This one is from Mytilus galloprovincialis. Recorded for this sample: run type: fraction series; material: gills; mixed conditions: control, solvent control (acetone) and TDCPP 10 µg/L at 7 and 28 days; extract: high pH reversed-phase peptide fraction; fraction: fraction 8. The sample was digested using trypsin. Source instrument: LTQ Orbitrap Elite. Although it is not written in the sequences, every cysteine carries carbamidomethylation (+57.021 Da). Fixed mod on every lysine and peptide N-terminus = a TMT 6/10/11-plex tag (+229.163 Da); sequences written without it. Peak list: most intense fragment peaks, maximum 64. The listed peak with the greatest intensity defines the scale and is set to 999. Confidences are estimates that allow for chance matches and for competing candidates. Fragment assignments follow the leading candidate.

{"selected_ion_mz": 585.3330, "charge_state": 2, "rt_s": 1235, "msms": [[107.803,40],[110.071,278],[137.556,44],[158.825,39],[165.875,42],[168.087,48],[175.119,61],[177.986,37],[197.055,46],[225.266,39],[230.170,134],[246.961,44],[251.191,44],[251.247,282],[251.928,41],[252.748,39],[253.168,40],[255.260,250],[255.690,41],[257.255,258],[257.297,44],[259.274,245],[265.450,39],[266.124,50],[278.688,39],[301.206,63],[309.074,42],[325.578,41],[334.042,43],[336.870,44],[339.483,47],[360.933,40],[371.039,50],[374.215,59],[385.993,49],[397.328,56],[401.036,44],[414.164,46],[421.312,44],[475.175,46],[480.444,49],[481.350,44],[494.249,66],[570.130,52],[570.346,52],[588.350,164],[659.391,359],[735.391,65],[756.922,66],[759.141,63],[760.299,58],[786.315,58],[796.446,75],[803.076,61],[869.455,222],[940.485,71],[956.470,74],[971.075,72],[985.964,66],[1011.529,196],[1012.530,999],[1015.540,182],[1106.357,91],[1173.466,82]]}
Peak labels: 110.071 imm H, 175.119 y1, 230.170 whole tag, 301.206 b1, 374.215 y3, 494.249 y4-NH3, 570.346 b4-H2O, 588.350 b4, 659.391 b5, 796.446 b6, 869.455 y8
Rank 1: ALSSAHQAR, very likely, 95%
Elemental formula: C46[13C]4H85N16[15N]O15
Calculated monoisotopic mass: 1168.6516 Da
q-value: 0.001
Precursor neutral mass: 1168.651 Da